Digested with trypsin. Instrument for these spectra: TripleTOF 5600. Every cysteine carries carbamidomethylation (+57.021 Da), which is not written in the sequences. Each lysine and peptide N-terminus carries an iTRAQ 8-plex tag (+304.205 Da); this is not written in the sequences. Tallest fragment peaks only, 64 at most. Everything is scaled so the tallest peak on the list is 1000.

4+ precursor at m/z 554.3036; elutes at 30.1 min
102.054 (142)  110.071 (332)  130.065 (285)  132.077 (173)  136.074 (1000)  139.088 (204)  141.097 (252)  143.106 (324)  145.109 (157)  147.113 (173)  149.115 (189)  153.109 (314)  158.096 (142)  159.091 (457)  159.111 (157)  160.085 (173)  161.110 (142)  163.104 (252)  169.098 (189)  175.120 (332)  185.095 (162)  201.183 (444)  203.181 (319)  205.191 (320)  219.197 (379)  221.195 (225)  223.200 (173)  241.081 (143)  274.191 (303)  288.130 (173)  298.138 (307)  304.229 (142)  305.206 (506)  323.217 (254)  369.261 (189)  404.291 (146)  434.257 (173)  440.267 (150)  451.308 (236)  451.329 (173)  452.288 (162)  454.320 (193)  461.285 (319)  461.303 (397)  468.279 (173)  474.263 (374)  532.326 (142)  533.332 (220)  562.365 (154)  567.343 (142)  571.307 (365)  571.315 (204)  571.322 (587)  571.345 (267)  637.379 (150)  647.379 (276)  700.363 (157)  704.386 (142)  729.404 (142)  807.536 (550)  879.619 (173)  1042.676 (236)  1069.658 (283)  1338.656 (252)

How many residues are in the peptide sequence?
13 residues long.

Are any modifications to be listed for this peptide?
No reportable modification.

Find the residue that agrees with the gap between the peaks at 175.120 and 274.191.
The interval measures 99.071 and matches valine (V), residue mass 99.068.

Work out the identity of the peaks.
m/z 175.120: y1
m/z 274.191: y2
m/z 474.263: y4
m/z 571.322: y5
m/z 700.363: y6
m/z 369.261: b1++
m/z 454.320: b3++
m/z 879.619: a3
m/z 298.138: int(EPA)
m/z 102.054: imm. E
m/z 136.074: imm. Y
m/z 159.091: imm. W

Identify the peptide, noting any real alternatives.
KAVYWEEEPAEVR 99%

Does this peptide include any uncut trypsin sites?
missed=1; after K1.